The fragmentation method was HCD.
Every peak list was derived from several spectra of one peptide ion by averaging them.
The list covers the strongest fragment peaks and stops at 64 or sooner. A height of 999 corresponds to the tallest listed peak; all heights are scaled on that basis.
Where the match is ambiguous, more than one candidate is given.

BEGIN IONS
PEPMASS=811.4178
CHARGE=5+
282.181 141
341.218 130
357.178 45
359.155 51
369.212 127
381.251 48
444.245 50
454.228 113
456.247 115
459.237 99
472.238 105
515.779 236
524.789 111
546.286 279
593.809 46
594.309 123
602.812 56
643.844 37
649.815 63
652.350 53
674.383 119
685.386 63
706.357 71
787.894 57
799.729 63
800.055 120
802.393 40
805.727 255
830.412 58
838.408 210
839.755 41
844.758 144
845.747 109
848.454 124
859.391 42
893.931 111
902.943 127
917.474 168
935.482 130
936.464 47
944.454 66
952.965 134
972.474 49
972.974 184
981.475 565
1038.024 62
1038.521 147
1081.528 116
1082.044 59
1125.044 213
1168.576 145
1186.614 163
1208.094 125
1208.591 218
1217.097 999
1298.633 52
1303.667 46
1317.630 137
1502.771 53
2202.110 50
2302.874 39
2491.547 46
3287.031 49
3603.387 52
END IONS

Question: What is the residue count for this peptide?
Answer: Residue count: 38.

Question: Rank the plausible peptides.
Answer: VLQSSGLYSLSSVVTVPSSSLGTQTYIC(+57.02)NVNHKPSNTK (99%)

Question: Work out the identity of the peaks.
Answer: 546.286: y5 | 674.383: y6 | 1298.633: y11 | 649.815: y11^2 | 706.357: y12^2 | 787.894: y13^2 | 838.408: y14^2 | 952.965: y16^2 | 981.475: y17^2 | 1038.024: y18^2 | 1081.528: y19^2 | 1125.044: y20^2 | 1168.576: y21^2 | 1217.097: y22^2 | 844.758: y23^3 | 341.218: b3 | 685.386: b7 | 848.454: b8 | 935.482: b9 | 454.228: y8-H2O^2 | 893.931: y15-NH3^2 | 972.474: y17-H2O^2 | 972.974: y17-NH3^2 | 1208.094: y22-H2O^2 | 1208.591: y22-NH3^2 | 917.474: b9-H2O | 1303.667: b13-H2O | 359.155: int. PSSS | 472.238: int. PSSSL | 1038.521: y18^2 M+1 | 1082.044: y19^2 M+1